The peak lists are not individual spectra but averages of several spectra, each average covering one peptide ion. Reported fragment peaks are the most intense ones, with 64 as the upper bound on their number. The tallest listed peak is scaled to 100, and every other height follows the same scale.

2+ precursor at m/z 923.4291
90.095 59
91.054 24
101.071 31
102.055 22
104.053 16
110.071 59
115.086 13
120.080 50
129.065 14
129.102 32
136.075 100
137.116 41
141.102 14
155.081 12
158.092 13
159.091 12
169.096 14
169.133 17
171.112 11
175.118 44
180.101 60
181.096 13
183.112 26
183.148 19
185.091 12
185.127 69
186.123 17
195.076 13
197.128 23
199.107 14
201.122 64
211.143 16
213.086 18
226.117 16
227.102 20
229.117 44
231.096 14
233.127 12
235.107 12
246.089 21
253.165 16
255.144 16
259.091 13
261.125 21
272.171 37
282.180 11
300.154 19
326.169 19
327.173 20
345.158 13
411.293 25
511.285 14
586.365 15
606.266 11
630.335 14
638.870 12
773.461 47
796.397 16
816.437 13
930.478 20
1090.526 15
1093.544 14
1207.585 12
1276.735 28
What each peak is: 101.071 = imm Q; 102.055 = imm E; 104.053 = imm M; 120.080 = imm F; 136.075 = imm Y; 158.092 = y1-NH3; 175.118 = y1; 197.128 = b2-CH4SO; 233.127 = a2; 255.144 = y2-NH3; 261.125 = b2; 272.171 = y2; 630.335 = y5; 816.437 = y7; 930.478 = y8; 1093.544 = y9; 1207.585 = y10
Likeliest peptide: LM[+15.9949]TEF[+0.9840]NYNSVMQVPR
Confidence: 99%
PTMs: oxidation on M2 and deamidation on F5; Chemical formula: C80H124N20O26S2; Calculated monoisotopic mass: 1844.8437 Da; Bond coverage: 8 of 14; Stretches of unproven order: L1-M2, T3-F5, S9-V10, M11-V13

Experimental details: The sample was obtained from Escherichia coli. Peptides were fragmented with HCD.